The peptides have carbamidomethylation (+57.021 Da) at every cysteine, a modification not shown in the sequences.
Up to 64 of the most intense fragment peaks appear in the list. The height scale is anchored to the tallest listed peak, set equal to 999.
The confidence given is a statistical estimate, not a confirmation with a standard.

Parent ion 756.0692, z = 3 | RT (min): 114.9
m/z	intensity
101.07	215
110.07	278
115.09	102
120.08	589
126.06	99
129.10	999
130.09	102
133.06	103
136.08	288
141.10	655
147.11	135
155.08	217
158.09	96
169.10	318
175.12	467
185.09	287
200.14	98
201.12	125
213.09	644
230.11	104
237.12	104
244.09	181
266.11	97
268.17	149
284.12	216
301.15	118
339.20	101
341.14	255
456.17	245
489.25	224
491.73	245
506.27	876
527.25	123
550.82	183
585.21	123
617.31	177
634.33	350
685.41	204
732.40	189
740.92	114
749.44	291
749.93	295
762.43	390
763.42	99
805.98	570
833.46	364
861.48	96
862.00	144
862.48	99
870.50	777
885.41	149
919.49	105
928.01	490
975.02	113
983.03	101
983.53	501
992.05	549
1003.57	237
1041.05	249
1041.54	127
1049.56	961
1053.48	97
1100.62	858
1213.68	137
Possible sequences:
  APDQDEIQRLPGLAKQPSFR (confidence 99%)
Mods: none | Error: -0.4 ppm | Share of listed intensity explained: 76% | Cleavages seen: 15 of 19 | Protein match: Lysosomal protective protein (CTSA, P10619) | Position in protein: 29-48 | Precursor neutral mass: 2265.186 Da
Peak identities:
- immonium Q, 101.07
- immonium F, 120.08
- a2, 141.10
- int. PG, 155.08
- y1-NH3, 158.09
- b2, 169.10
- y1, 175.12
- int. PS, 185.09
- int. AK, 200.14
- int. PD, 213.09
- int. DQ, 244.09
- b3-H2O, 266.11
- int. LPG, 268.17
- b3, 284.12
- int. PGLA, 339.20
- int. PDQ, 341.14
- int. PDQD, 456.17
- y4-NH3, 489.25
- y4, 506.27
- b9++, 527.25
- y10++, 550.82
- int. PDQDE, 585.21
- y5, 634.33
- y12++, 685.41
- y13-NH3++, 740.92
- y13++, 749.44
- y13++ iso1, 749.93
- y6, 762.43
- y14++, 805.98
- y7, 833.46
- y15++, 870.50
- y16++, 928.01
- y17-H2O++, 983.03
- y17-NH3++, 983.53
- y17++, 992.05
- y9, 1003.57
- y18-NH3++, 1041.05
- y18++, 1049.56
- y10, 1100.62

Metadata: Biological source: Homo sapiens. Recorded for this sample: material: peripheral blood mononuclear cells; treatment: inflammatory stimulation; extract: cytoplasmic protein fraction; method: Q Exactive, shotgun LC-MS/MS. Dissociation method: HCD.